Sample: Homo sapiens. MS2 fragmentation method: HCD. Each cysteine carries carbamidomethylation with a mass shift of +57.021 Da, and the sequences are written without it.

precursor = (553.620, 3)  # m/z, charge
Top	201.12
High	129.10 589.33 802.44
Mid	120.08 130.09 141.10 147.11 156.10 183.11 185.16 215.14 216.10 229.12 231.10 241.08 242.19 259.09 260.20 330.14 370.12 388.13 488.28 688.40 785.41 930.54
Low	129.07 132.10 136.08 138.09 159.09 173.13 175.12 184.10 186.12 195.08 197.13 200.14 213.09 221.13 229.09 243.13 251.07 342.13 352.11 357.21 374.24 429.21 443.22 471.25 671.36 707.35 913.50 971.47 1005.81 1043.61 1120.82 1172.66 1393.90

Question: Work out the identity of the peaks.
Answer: 147.11: y1 | 260.20: y2 | 374.24: y3 | 488.28: y4 | 589.33: y5 | 688.40: y6 | 802.44: y7 | 930.54: y8 | 1043.61: y9 | 1172.66: y10 | 229.12: b2 | 971.47: b8 | 129.10: y1-H2O | 130.09: y1-NH3 | 242.19: y2-H2O | 357.21: y3-NH3 | 471.25: y4-NH3 | 785.41: y7-NH3 | 913.50: y8-NH3 | 201.12: a2 | 215.14: internal LE-CO | 216.10: internal TN | 229.09: internal NN | 231.10: internal EE-CO | 241.08: internal EE-H2O | 243.13: internal LE | 259.09: internal EE | 330.14: internal TNN | 370.12: internal EEE-H2O | 388.13: internal EEE | 429.21: internal NVTN | 443.22: internal TNNL

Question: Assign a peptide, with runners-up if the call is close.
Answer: DLEEELKNVTNNLK 90%